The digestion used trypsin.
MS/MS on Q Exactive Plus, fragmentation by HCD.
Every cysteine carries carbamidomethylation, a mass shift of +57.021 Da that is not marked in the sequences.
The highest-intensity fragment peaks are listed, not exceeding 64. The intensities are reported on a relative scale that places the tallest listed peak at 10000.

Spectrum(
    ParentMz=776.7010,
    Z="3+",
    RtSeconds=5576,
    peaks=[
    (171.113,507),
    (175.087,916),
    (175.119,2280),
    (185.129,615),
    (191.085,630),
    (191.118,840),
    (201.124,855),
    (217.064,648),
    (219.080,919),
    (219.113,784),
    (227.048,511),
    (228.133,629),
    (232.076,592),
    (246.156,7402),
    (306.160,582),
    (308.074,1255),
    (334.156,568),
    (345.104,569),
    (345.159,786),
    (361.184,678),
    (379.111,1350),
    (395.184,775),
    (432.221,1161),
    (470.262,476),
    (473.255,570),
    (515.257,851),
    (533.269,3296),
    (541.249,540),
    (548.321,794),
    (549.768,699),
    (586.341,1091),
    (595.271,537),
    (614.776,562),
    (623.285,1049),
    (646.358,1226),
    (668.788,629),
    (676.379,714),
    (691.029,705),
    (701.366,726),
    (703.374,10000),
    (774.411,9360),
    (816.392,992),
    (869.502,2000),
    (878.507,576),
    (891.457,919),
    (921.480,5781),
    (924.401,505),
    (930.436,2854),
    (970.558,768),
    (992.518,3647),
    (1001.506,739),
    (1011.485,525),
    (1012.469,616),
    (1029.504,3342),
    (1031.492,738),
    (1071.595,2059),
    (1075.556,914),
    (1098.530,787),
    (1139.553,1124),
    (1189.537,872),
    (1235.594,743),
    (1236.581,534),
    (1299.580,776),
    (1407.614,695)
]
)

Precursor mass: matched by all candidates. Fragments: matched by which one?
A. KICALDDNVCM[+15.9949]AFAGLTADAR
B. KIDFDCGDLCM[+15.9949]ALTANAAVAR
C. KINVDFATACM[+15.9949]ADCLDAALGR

KICALDDNVCM[+15.9949]AFAGLTADAR, labeled A. b and y ions that find a matching peak: 23 for A, 2 for B and 1 for C.

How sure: firm, 99%
What each peak is: 171.113 int GL, 175.119 y1, 185.129 int AL, 191.085 int M[+15.9949]A-CO, 191.118 int AF-CO, 219.080 int M[+15.9949]A, 219.113 int AF, 232.076 int CA, 246.156 y2, 308.074 int CM[+15.9949], 345.104 int DDN, 345.159 int ICA, 361.184 y3, 379.111 int CM[+15.9949]A, 432.221 y4, 473.255 b4, 515.257 b9²⁺, 533.269 y5, 586.341 b5, 595.271 b10²⁺, 646.358 y6, 668.788 b11²⁺, 701.366 b6, 703.374 y7, 774.411 y8, 816.392 b7, 921.480 y9, 930.436 b8, 992.518 y10, 1001.506 a9, 1011.485 b9-H2O, 1029.504 b9, 1075.556 y11-CH4SO, 1139.553 y11, 1189.537 b10, 1235.594 y12-CH4SO, 1299.580 y12, 1407.614 b12